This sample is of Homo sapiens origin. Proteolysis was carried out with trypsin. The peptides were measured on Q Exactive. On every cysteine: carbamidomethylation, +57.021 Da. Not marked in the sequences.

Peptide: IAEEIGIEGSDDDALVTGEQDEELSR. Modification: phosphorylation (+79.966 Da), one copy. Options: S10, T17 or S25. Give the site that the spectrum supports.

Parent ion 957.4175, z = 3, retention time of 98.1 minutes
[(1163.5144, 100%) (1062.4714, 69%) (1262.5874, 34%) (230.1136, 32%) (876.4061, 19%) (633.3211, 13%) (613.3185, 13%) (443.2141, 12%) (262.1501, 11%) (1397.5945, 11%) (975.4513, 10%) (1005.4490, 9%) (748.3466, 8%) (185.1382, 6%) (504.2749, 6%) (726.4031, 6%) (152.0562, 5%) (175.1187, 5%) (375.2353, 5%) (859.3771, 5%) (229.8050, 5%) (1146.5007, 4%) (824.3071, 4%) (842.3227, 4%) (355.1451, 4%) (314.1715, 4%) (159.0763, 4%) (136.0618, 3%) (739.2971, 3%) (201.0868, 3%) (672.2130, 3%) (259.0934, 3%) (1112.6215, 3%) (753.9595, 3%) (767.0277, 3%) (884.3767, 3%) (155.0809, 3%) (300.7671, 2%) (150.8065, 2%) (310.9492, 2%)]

A fit to y10 at 1163.5144 and y11 at 1262.5874 is obtained with S10 and not with T17. Compatible with y9 at 1062.4714, y10 at 1163.5144 and y11 at 1262.5874: S10. Not compatible: S25. The modified residue is S10: IAEEIGIEGS(ph)DDDALVTGEQDEELSR.

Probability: 99%
Peak annotations: TG internal at 159.0763 | y1 at 175.1187 | AE internal at 201.0868 | EE internal at 259.0934 | y2 at 262.1501 | b3 at 314.1715 | y3 at 375.2353 | b4 at 443.2141 | y4 at 504.2749 | b6 at 613.3185 | y5 at 633.3211 | b7 at 726.4031 | y6 at 748.3466 | y7-NH3 at 859.3771 | y7 at 876.4061 | y8 at 1005.4490 | y9 at 1062.4714 | y10-NH3 at 1146.5007 | y10 at 1163.5144 | y11 at 1262.5874